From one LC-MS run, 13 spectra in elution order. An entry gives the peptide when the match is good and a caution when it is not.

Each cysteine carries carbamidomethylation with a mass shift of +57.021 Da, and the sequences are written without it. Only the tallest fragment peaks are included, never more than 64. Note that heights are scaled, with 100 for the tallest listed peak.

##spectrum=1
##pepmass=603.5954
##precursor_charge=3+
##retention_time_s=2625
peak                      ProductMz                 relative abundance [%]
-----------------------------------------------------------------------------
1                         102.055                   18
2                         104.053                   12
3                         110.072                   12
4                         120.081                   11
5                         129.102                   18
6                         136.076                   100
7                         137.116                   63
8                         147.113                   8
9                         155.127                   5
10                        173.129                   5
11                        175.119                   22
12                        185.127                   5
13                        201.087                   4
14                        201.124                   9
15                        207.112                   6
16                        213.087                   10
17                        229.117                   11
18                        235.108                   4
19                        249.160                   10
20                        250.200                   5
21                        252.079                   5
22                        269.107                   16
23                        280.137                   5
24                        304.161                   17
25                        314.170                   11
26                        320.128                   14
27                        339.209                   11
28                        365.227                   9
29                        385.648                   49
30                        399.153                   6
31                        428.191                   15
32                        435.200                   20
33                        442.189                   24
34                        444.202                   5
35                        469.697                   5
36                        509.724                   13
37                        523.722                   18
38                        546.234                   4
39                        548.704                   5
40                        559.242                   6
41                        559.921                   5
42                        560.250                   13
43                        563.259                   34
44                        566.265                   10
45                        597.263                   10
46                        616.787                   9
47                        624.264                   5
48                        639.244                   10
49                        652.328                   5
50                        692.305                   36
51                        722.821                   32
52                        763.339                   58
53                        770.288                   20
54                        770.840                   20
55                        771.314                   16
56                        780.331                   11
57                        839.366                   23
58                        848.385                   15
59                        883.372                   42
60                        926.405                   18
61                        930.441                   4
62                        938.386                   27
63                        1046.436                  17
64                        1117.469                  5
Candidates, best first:
1. MHDRDDLYAEQMER, near certain, 99%
Modified residues: none; Monoisotopic mass: 1807.7618 Da; Matched intensity: 60%; Cleavages seen: 10 of 13; Protein's organism: Homo sapiens; Order not fixed by the main ion series: D3-D6
Peak labels:
102.055: Imm-E
104.053: Imm-M
110.072: Imm-H
136.076: Imm-Y
175.119: y1
201.087: int AE
201.124: int DL-CO
207.112: int YA-CO
229.117: int DL
235.108: int YA
269.107: b2
304.161: y2
385.648: b6²⁺
435.200: y3
442.189: b7²⁺
523.722: b8²⁺
546.234: y4-NH3
559.242: b9²⁺
563.259: y4
692.305: y5
763.339: y6
770.288: b6
770.840: y12²⁺
839.366: y13²⁺
883.372: b7
926.405: y7
1046.436: b8
1117.469: b9

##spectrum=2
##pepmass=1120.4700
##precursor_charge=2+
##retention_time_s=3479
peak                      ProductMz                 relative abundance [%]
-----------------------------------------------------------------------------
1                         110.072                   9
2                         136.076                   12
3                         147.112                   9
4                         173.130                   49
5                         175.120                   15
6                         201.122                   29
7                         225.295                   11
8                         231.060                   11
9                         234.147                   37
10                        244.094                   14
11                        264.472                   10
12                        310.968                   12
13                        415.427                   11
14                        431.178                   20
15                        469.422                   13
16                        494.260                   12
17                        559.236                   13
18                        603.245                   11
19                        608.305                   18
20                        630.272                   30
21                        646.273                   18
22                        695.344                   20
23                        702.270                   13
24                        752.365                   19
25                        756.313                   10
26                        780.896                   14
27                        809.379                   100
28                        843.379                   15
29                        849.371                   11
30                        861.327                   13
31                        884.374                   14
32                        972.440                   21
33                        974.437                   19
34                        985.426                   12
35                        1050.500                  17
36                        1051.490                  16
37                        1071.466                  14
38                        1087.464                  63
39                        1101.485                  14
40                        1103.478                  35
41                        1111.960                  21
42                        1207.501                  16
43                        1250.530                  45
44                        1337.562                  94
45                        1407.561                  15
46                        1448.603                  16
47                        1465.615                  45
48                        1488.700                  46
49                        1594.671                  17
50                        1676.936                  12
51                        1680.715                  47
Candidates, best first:
1. SIDDQSQQSYDYGGSGGPYSK isolated at M+1, very likely, 85%
Modified residues: none; Monoisotopic mass: 2237.9349 Da; Matched intensity: 62%; Cleavages seen: 16 of 20; Protein's organism: Homo sapiens; Order not fixed by the main ion series: S1-I2, P18-Y19
Peak labels:
136.076: Imm-Y
147.112: y1
173.130: a2
201.122: b2
231.060: int DD
234.147: y2
244.094: int DQ
431.178: b4
494.260: y4
559.236: b5
608.305: y6
646.273: b6
695.344: y7
752.365: y8
756.313: b7-H2O
809.379: y9
884.374: b8-H2O
972.440: y10
1087.464: y11
1250.530: y12
1337.562: y13
1448.603: y14-NH3
1465.615: y14
1680.715: y16

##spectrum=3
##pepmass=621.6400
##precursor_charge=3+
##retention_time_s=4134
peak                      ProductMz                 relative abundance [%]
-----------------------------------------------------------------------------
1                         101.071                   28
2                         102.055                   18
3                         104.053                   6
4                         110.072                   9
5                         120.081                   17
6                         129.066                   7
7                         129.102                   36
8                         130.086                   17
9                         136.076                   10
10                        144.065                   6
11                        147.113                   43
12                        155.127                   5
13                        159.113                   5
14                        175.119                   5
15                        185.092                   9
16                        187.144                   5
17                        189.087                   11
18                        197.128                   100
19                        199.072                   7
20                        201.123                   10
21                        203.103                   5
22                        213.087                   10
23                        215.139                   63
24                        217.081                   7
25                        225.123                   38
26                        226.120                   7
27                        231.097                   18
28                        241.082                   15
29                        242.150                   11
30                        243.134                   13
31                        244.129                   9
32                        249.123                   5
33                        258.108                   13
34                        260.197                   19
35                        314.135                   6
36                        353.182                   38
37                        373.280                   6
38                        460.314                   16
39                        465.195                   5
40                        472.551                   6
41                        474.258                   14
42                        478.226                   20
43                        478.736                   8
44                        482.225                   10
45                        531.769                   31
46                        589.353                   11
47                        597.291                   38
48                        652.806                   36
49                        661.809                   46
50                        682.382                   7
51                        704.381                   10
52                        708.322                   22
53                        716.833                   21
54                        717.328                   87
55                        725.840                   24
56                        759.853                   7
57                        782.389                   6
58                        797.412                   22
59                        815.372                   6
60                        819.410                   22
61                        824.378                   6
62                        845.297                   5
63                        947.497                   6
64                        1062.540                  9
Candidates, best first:
1. (+42.01)-KELQEMDKDDESLIK, very likely, 95%
Modified residues: acetylation on the N-terminus; Monoisotopic mass: 1861.8979 Da; Matched intensity: 65%; Cleavages seen: 13 of 14; Protein's organism: Homo sapiens; Order not fixed by the main ion series: K1-E2
Peak labels:
101.071: Imm-Q
102.055: Imm-E
104.053: Imm-M
129.102: y1-H2O
130.086: y1-NH3
147.113: y1
187.144: y3²⁺
189.087: int ES-CO
199.072: int ES-H2O
201.123: int SL
215.139: int EL-CO
217.081: int ES
225.123: int EL-H2O
242.150: int LQ
243.134: int EL
244.129: int DK
258.108: int QE
260.197: y2
373.280: y3
460.314: y4
474.258: y8²⁺
531.769: y9²⁺
589.353: y5
597.291: y10²⁺
652.806: y11-H2O²⁺
661.809: y11²⁺
704.381: y6
716.833: y12-H2O²⁺
717.328: y12-NH3²⁺
725.840: y12²⁺
782.389: y13²⁺
819.410: y7
947.497: y8
1062.540: y9

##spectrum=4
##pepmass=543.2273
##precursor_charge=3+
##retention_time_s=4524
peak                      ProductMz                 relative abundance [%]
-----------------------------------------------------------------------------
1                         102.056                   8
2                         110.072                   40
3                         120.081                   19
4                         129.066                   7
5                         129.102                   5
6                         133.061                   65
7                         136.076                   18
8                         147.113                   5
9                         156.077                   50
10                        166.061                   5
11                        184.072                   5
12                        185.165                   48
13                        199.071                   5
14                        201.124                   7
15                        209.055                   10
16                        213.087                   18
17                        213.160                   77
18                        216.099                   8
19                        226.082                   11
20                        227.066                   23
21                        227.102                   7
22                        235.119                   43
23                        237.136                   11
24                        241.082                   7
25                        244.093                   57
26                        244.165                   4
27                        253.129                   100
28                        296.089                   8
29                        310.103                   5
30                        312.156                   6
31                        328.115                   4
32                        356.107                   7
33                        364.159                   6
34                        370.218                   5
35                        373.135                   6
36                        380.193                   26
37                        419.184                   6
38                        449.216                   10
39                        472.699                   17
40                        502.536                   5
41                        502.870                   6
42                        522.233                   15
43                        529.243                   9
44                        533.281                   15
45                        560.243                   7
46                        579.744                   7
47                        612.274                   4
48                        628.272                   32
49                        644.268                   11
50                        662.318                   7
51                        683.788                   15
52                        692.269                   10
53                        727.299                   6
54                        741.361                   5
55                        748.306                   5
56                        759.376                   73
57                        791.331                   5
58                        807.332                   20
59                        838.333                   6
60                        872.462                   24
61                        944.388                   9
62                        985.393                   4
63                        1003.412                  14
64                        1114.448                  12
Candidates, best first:
1. DQEPDVHYDFEPH, near certain, 99%
Modified residues: none; Monoisotopic mass: 1626.6587 Da; Matched intensity: 55%; Cleavages seen: 10 of 12; Protein's organism: Homo sapiens; Order not fixed by the main ion series: D1-Q2, F10-E11
Peak labels:
102.056: Imm-E
110.072: Imm-H
120.081: Imm-F
136.076: Imm-Y
156.077: y1
213.087: int PD
216.099: a2
226.082: b2-H2O
227.066: b2-NH3
227.102: int EP
235.119: y2-H2O
237.136: int VH
244.093: b2
253.129: y2
312.156: int PDV
356.107: b3-NH3
364.159: y3-H2O
373.135: b3
419.184: y10³⁺
449.216: int PDVH
472.699: y7²⁺
522.233: y8²⁺
529.243: y4
579.744: y9²⁺
612.274: int PDVHY
628.272: y10²⁺
644.268: y5
683.788: y11-H2O²⁺
748.306: y12-NH3²⁺
807.332: y6
944.388: y7

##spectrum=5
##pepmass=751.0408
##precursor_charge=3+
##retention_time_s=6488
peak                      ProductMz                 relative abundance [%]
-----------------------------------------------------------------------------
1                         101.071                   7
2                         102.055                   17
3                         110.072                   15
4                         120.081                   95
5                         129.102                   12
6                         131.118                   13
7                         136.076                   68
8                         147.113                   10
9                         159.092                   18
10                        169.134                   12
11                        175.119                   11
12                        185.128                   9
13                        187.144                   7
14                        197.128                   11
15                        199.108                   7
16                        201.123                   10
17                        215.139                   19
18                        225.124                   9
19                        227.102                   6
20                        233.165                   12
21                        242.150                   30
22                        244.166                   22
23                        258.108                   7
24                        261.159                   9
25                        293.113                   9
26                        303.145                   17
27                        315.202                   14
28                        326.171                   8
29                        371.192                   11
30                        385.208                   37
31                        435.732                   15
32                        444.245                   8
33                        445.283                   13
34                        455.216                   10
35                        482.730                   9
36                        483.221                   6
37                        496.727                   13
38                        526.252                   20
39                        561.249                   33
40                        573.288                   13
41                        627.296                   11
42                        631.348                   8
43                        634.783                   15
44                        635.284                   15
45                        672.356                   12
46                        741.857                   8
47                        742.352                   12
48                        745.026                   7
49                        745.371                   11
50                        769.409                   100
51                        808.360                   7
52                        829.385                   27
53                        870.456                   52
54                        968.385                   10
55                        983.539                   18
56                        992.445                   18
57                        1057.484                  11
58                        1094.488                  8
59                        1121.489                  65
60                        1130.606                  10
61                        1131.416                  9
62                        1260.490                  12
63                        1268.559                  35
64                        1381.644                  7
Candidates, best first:
1. YGPRPEEYEFLTPVEEAPK, near certain, 99%
Modified residues: none; Monoisotopic mass: 2250.0845 Da; Matched intensity: 75%; Cleavages seen: 12 of 18; Protein's organism: Homo sapiens; Order not fixed by the main ion series: Y1-E7
Peak labels:
102.055: Imm-E
120.081: Imm-F
129.102: y1-H2O
136.076: Imm-Y
147.113: y1
169.134: int PV-CO
187.144: int LT-CO
197.128: int PV
199.108: int TP
215.139: int LT
227.102: int PE
233.165: int FL-CO
244.166: y2
261.159: int FL
293.113: int EY
315.202: y3
326.171: int PVE
385.208: y7²⁺
435.732: y8²⁺
444.245: y4
455.216: int PVEE
496.727: b8²⁺
526.252: int PVEEA
561.249: b9²⁺
573.288: y5
634.783: b10²⁺
635.284: b10²⁺ M+1
672.356: y6
745.026: parent-H2O³⁺
769.409: y7
829.385: b7
870.456: y8
983.539: y9
992.445: b8
1121.489: b9
1130.606: y10
1268.559: b10
1381.644: b11

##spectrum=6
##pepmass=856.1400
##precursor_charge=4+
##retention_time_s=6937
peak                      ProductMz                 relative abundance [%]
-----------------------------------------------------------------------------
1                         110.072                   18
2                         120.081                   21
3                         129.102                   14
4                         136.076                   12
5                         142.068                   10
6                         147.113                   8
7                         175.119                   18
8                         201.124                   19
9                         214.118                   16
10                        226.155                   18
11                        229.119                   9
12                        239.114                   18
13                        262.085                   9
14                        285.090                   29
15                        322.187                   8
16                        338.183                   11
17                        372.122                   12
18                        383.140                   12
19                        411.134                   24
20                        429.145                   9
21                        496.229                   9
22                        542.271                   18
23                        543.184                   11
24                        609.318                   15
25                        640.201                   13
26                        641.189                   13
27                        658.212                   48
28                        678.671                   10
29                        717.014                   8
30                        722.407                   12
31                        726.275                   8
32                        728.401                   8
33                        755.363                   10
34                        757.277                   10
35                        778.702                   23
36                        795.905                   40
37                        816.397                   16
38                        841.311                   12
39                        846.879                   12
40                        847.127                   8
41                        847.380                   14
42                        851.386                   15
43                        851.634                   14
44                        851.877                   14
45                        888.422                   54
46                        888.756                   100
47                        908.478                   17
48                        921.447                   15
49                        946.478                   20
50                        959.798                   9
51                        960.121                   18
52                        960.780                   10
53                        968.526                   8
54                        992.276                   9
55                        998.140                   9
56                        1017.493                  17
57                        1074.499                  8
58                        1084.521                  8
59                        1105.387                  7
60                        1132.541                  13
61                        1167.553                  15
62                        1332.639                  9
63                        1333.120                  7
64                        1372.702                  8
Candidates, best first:
1. AVDSGN(+0.98)DVTDIADDGCPKPPEIAHGYVEHSVR, likely, 65%
2. AVDSGNDVTDIADDGCPKPPEIAHGYVEHSVR isolated at M+1, long shot, 20%
Protein's organism: Homo sapiens
Peak labels, assuming the first:
110.072: Imm-H
136.076: Imm-Y
175.119: y1
322.187: int IAH
542.271: y9²⁺
778.702: y21³⁺
795.905: y14²⁺
816.397: y22³⁺
888.422: y24³⁺
888.756: y24³⁺ M+1
908.478: y16²⁺
921.447: y25³⁺
946.478: y8
1167.553: y21²⁺

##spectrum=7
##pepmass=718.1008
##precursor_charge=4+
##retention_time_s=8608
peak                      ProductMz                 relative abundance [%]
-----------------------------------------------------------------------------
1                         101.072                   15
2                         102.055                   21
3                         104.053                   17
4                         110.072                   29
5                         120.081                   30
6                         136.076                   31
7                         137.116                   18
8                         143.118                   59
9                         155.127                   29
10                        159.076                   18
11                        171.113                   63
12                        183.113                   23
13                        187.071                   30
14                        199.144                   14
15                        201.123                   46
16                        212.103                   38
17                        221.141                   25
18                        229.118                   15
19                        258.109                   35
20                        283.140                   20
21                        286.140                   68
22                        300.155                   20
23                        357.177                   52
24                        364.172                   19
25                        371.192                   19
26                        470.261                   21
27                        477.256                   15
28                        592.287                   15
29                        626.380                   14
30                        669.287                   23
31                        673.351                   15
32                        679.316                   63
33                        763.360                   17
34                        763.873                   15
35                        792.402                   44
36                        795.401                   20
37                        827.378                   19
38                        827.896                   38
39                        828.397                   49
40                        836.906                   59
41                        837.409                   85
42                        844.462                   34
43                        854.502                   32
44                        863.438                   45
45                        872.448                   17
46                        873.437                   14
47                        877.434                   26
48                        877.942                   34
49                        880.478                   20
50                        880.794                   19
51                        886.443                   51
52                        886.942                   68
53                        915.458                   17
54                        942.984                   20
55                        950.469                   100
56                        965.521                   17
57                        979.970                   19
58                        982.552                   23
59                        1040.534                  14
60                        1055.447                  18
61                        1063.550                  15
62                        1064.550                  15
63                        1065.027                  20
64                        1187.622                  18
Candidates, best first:
1. VADALTN(+0.98)AVAHVDDMPNALSALSDLHAH, very likely, 90%
2. VADALTNAVAHVDDMPNALSALSDLHAH isolated at M+1, long shot, 5%
Modified residues: deamidation on N7; Monoisotopic mass: 2868.3712 Da; Matched intensity: 39%; Cleavages seen: 13 of 27; Protein's organism: Homo sapiens; Order not fixed by the main ion series: V1-A2, T6-M15, P16-A18, H26-H28
Peak labels, assuming the first:
104.053: Imm-M
110.072: Imm-H
143.118: a2
171.113: b2
258.109: int ADA
283.140: int PNA
286.140: b3
300.155: int DAL
357.177: b4
364.172: y3
371.192: int ADAL
470.261: b5
477.256: y4
592.287: y5
673.351: y13²⁺
679.316: y6
792.402: y7
863.438: y8
950.469: y9
1063.550: y10
1064.550: y10 M+1

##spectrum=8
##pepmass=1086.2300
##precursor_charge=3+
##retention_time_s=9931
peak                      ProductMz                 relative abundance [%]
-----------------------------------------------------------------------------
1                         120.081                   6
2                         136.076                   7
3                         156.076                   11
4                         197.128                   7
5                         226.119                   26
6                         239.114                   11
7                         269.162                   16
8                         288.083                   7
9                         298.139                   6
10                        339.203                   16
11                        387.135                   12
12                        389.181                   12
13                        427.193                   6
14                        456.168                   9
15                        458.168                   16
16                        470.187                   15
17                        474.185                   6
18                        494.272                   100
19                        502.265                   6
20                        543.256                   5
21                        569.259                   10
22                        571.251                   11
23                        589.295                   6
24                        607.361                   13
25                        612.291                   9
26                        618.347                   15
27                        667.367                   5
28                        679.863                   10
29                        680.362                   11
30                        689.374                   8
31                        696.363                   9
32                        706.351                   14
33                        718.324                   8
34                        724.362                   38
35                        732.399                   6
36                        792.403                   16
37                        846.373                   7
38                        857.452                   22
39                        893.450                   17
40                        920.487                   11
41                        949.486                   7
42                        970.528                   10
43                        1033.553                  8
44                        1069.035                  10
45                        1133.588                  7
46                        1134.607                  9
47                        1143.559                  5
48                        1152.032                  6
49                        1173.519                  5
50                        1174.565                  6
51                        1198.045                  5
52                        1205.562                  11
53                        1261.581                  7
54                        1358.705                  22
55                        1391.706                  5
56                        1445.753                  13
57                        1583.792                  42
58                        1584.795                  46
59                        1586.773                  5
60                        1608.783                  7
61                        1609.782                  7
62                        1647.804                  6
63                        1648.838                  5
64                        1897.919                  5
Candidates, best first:
1. THSTPSIPVLTAGQSGLYSPQYISYIPQIH isolated at M+1, likely, 75%
2. THSTPSIPVLTAGQ(+0.98)SGLYSPQYISYIPQIH, long shot, 15%
Protein's organism: Homo sapiens
Peak labels, assuming the first:
136.076: Imm-Y
156.076: y1
197.128: int PV
226.119: int PQ
239.114: b2
269.162: y2
339.203: int IPQ
389.181: int PQY
427.193: b4
494.272: y4
502.265: int PQYI
589.295: int PQYIS
607.361: y5
679.863: y11²⁺
680.362: y11²⁺ M+1
696.363: a7
706.351: b7-H2O
724.362: b7
857.452: y7
920.487: b9
949.486: b19²⁺
970.528: y8
1033.553: b10
1133.588: y9
1134.607: b11
1143.559: b22²⁺
1358.705: y11
1445.753: y12
1608.783: y13
1609.782: y13 M+1

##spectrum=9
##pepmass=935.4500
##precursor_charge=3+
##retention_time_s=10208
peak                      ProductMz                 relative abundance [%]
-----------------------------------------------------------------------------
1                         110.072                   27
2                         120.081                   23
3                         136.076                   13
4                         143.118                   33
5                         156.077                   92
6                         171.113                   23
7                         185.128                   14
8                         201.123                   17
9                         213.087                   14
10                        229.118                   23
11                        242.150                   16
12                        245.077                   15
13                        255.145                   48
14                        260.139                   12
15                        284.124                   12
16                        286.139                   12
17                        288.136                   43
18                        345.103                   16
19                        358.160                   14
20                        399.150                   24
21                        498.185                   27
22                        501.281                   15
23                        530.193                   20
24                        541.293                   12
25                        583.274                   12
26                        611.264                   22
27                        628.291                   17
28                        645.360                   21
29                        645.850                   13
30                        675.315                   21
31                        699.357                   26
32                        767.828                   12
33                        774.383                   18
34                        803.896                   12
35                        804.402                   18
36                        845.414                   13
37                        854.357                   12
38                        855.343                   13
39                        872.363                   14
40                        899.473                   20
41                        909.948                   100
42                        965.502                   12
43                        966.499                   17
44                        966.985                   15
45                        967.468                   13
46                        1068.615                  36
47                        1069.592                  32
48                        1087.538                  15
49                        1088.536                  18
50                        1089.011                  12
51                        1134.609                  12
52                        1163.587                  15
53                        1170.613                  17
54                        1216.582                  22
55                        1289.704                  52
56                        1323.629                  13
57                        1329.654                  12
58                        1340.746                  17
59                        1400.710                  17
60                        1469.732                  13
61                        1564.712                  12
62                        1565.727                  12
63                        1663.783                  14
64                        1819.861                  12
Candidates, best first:
1. GIDDNLDEIPDGEMPQVDHLVFVVH isolated at M+1, very likely, 90%
Modified residues: none; Monoisotopic mass: 2802.3171 Da; Matched intensity: 57%; Cleavages seen: 11 of 24; Protein's organism: Homo sapiens; Order not fixed by the main ion series: G1-I2, D4-L6, D7-E8, P10-D11, G12-M14, P15-V17, D18-V21, F22-V23
Peak labels:
110.072: Imm-H
120.081: Imm-F
143.118: a2
156.077: y1
171.113: b2
201.123: int ID-CO
213.087: int PD
229.118: int ID
245.077: int DE
255.145: y2
286.139: b3
345.103: int DDN
358.160: int LDE
399.150: int PDGE
498.185: b5-NH3
501.281: y4
530.193: int PDGEM
611.264: b6-NH3
628.291: b6
645.360: y11²⁺
803.896: y14²⁺
804.402: y14²⁺ M+1
854.357: b8-H2O
855.343: b8-NH3
872.363: b8
909.948: y16²⁺
965.502: y8
966.499: y17²⁺
1088.536: y19²⁺
1289.704: y11

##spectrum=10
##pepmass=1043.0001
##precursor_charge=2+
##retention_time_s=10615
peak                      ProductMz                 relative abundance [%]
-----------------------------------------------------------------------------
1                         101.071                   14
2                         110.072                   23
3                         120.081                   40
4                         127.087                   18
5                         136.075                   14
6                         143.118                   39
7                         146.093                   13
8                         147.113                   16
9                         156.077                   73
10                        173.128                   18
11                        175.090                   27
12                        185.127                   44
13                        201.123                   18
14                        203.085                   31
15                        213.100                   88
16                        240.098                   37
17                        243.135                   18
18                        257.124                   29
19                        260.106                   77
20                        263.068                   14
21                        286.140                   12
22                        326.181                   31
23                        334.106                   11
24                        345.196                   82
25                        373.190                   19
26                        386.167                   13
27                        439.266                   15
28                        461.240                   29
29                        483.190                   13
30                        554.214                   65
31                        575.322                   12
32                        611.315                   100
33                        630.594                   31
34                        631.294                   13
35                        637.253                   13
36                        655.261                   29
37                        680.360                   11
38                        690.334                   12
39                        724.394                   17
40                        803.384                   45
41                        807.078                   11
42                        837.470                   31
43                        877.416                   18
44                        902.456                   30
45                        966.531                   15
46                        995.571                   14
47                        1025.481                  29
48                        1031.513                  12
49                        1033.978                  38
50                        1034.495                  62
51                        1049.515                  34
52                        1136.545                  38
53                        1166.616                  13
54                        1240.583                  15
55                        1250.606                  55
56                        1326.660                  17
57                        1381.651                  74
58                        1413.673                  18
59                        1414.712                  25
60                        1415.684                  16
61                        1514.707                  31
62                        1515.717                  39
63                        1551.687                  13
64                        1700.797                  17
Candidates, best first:
1. QQENATSCSLELIGDLIGH, near certain, 99%
Modified residues: only the fixed ones; Monoisotopic mass: 2083.9844 Da; Matched intensity: 42%; Cleavages seen: 11 of 18; Protein's organism: Homo sapiens; Order not fixed by the main ion series: N4-S7, C8-L10, G14-D15
Peak labels:
101.071: a1
110.072: Imm-H
156.077: y1
213.100: y2
240.098: b2-NH3
257.124: b2
286.140: int IGD
326.181: y3
386.167: b3
439.266: y4
483.190: b4-NH3
554.214: b5-NH3
611.315: y6
655.261: b6-NH3
724.394: y7
837.470: y8
966.531: y9
1033.978: parent-H2O²⁺
1034.495: parent-NH3²⁺
1326.660: y12
1514.707: b14-NH3
1515.717: b14-NH3 M+1

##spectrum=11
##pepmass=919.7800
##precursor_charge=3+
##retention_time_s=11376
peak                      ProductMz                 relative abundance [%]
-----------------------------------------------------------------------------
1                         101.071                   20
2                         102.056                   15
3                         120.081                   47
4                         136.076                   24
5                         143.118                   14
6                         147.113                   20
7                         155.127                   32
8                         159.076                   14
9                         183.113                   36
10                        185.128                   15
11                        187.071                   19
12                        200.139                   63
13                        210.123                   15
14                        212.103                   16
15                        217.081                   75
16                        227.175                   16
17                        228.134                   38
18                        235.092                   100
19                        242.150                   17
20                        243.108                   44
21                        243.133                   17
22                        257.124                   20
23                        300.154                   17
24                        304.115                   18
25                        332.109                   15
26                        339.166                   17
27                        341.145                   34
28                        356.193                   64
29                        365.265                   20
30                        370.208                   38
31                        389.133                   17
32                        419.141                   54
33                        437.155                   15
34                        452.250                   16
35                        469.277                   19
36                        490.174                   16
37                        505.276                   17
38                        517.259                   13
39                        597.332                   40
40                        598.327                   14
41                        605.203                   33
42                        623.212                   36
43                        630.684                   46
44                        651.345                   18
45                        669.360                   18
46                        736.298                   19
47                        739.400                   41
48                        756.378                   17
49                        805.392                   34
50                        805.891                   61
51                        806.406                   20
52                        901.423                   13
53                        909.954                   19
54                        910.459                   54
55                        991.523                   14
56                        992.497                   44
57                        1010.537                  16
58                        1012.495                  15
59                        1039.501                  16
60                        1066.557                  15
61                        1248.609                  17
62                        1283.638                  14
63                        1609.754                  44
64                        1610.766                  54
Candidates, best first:
1. QNLLQAAGNVGQASGELLQ(+0.98)QIGESDTD, toss-up, 40%
2. QNLLQAAGNVGQASGELLQQ(+0.98)IGESDTD, long shot, 20%
3. QNLLQAAGNVGQ(+0.98)ASGELLQQIGESDTD, long shot, 15%
4. QNLLQAAGNVGQASGELLQQIGESDTD isolated at M+1, long shot, 10%
Protein's organism: Homo sapiens
Peak labels, assuming the first:
101.071: a1
102.056: Imm-E
159.076: int AS
187.071: int GE
200.139: int NL-CO
217.081: y2-H2O
227.175: int LL
228.134: int NL
235.092: y2
242.150: int LQ
243.108: b2
243.133: int EL
257.124: int GQA
300.154: int GEL
304.115: int SDT
332.109: y3-H2O
339.166: b3-NH3
356.193: b3
419.141: y4-H2O
437.155: y4
452.250: b4-NH3
469.277: b4
597.332: b5
605.203: y6-H2O
623.212: y6
651.345: b6-NH3
736.298: y7
739.400: b7
910.459: b9
991.523: b10-H2O
992.497: b10-NH3
1066.557: b11
1248.609: b13-NH3

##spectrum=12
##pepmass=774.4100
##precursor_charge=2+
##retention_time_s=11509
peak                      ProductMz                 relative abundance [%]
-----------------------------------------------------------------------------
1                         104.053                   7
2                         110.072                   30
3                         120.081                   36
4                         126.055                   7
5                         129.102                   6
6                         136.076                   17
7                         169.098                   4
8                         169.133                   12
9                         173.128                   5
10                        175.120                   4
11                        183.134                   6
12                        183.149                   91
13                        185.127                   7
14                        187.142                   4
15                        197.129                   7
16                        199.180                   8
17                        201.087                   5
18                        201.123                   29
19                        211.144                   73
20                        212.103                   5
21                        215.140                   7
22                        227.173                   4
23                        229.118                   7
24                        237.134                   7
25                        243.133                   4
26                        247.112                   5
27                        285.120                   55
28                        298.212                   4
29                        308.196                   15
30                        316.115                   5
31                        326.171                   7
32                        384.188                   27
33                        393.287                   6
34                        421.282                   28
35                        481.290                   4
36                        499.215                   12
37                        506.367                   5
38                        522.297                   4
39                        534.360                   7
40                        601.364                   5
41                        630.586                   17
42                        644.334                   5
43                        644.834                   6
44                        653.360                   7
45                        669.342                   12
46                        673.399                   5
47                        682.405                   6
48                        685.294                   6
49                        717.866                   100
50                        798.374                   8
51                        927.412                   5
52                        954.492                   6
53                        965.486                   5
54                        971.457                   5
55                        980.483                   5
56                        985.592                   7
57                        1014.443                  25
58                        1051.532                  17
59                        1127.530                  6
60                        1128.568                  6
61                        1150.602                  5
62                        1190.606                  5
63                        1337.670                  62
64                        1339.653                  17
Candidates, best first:
1. LPPLLSEIWDVHE, near certain, 99%
Modified residues: none; Monoisotopic mass: 1546.8031 Da; Matched intensity: 69%; Cleavages seen: 11 of 12; Order not fixed by the main ion series: H12-E13
Peak labels:
110.072: Imm-H
173.128: int LS-CO
183.149: a2
199.180: int LL-CO
201.123: int LS
211.144: b2
215.140: int EI-CO
227.173: int LL
237.134: int VH
243.133: int EI
285.120: y2
308.196: b3
384.188: y3
393.287: a4
421.282: b4
499.215: y4
506.367: a5
534.360: b5
669.342: y11²⁺
685.294: y5
717.866: y12²⁺
798.374: y6
927.412: y7
1014.443: y8
1127.530: y9
1337.670: y11

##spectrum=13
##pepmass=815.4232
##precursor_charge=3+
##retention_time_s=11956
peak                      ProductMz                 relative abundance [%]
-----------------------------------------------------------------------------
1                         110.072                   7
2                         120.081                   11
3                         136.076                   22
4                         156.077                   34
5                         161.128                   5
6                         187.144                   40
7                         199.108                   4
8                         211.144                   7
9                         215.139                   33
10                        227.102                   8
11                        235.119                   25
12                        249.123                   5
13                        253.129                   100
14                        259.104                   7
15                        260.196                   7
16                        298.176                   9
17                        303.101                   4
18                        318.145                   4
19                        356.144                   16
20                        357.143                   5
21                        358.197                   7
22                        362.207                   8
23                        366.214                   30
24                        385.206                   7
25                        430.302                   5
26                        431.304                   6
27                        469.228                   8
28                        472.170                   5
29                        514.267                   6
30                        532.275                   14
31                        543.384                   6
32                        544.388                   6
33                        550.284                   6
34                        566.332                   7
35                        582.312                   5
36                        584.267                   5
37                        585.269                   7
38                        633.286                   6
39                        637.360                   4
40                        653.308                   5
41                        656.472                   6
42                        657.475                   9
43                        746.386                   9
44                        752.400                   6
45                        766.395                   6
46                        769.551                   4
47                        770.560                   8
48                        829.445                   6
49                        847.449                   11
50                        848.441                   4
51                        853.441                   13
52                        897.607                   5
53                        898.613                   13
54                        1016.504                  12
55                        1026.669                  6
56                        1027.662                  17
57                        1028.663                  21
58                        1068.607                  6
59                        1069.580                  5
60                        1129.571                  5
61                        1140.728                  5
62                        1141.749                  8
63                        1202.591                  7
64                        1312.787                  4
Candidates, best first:
1. TIFTSPVTPEELLYTDATVIPH, near certain, 99%
Modified residues: none; Monoisotopic mass: 2443.2523 Da; Matched intensity: 66%; Cleavages seen: 13 of 21; Protein's organism: Homo sapiens; Order not fixed by the main ion series: T1-I2, T4-S5, P6-T8, P9-E11, T18-V19
Peak labels:
110.072: Imm-H
120.081: Imm-F
136.076: Imm-Y
156.077: y1
187.144: a2
199.108: int TP
211.144: int IP
215.139: b2
227.102: int PE
235.119: y2-H2O
249.123: int FT
253.129: y2
298.176: int PVT
356.144: int PEE
362.207: b3
366.214: y3
385.206: int TSPV
469.228: int PEEL
532.275: b5-H2O
550.284: b5
566.332: y5
582.312: int PEELL
637.360: y6
752.400: y7
829.445: b8-H2O
847.449: b8
853.441: y8
1016.504: y9
1202.591: b11

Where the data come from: Source organism: Homo sapiens. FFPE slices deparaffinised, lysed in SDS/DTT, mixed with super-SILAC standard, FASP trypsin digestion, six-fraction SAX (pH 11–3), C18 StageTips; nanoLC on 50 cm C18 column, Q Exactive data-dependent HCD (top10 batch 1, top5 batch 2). Recorded for this sample: material: formalin-fixed paraffin-embedded tumor tissue; clinical group: diffuse large B-cell lymphoma; mixed: patient tumor and super-SILAC cell line standard; extract: tryptic peptides, strong anion exchange fractionation. Fragmentation type: HCD.